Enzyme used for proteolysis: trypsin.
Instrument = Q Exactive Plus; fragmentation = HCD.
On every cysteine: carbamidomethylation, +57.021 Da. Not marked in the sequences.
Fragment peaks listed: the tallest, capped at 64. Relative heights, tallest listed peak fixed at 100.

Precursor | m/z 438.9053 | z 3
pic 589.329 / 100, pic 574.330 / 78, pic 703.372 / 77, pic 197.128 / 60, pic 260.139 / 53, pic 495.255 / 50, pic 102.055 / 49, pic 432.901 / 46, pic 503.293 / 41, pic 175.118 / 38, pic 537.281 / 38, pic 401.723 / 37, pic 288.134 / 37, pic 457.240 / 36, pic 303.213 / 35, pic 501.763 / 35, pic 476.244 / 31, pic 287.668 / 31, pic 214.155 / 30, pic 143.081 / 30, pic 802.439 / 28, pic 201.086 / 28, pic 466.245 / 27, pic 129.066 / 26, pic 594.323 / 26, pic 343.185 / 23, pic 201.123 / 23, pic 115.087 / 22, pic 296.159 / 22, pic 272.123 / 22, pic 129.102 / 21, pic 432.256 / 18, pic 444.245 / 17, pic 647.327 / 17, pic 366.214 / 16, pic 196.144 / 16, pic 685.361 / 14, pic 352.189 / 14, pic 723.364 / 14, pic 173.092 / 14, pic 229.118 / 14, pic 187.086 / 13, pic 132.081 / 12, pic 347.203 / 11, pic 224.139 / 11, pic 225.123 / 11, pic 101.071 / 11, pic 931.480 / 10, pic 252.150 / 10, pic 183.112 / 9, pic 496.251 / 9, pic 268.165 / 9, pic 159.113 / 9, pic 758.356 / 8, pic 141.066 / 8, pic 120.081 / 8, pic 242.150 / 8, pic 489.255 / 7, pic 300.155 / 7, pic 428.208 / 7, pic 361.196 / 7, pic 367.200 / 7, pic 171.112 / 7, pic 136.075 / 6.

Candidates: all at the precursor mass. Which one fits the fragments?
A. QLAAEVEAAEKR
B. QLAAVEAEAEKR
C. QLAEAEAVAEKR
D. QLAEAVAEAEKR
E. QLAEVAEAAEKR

A
b and y ions matched: 16 for A, 12 for B, 10 for C, 12 for D and 12 for E.

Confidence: near certain, 99%
Explained peaks: 175.118 y1, 303.213 y2, 432.256 y3, 503.293 y4, 252.150 y4++, 574.330 y5, 287.668 y5++, 703.372 y6, 352.189 y6++, 802.439 y7, 401.723 y7++, 931.480 y8, 466.245 y8++, 501.763 y9++, 537.281 y10++, 242.150 b2, 685.361 y6-H2O, 343.185 y6-H2O++, 457.240 y8-H2O++, 224.139 b2-H2O, 225.123 b2-NH3, 296.159 b3-NH3, 366.214 b4-H2O, 367.200 b4-NH3, 495.255 b5-H2O, 594.323 b6-H2O, 723.364 b7-H2O, 101.071 a1, 214.155 a2, 432.901 precursor-H2O+++, 115.087 int AA-CO, 143.081 int AA, 173.092 int AE-CO, 201.086 int AE, 201.123 int EV-CO, 229.118 int EV, 272.123 int AAE, 300.155 int AEV, 102.055 imm. E